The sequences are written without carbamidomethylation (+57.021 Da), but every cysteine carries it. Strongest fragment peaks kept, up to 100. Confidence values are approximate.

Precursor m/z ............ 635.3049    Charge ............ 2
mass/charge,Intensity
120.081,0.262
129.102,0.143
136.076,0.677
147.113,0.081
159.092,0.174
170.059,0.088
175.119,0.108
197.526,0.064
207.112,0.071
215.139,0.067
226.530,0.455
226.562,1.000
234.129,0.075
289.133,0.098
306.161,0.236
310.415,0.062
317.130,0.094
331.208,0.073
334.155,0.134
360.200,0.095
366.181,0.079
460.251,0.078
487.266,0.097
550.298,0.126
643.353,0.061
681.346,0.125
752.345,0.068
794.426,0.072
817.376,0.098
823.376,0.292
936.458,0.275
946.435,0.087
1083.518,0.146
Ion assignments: 136.08: Imm-Y, 823.38: y7, 936.46: y8, 120.08: Imm-F, 306.16: a2, 159.09: Imm-W, 1083.52: y9, 334.16: b2, 175.12: y1, 360.20: y3, 752.35: y6
Assignment: WFLANYDNAR (prob. 99%)
Elemental formula: C59H80N16O16 | Calculated monoisotopic mass: 1268.5938 Da | Precursor error: +1.1 ppm | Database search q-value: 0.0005 | Protein: GDP-L-fucose synthase (FOMPIDRAFT_1122425, S8E779) | Location: 313-322 | Measured neutral mass: 1268.595 Da | Residues the ladder does not order: N5-D7, N8-A9
Apparently also in the isolation window: HLDLAMIYENQDEVGR (3+, m/z 634.97): 331.21: y3, 366.18: b3, 460.25: y4, 550.30: b5, 794.43: b7, 817.38: y7

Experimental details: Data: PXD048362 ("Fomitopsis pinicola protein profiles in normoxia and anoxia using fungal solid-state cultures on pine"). The material is from Fomitopsis pinicola. Enzymatic digestion was performed using trypsin. Data acquired on Orbitrap Exploris 480.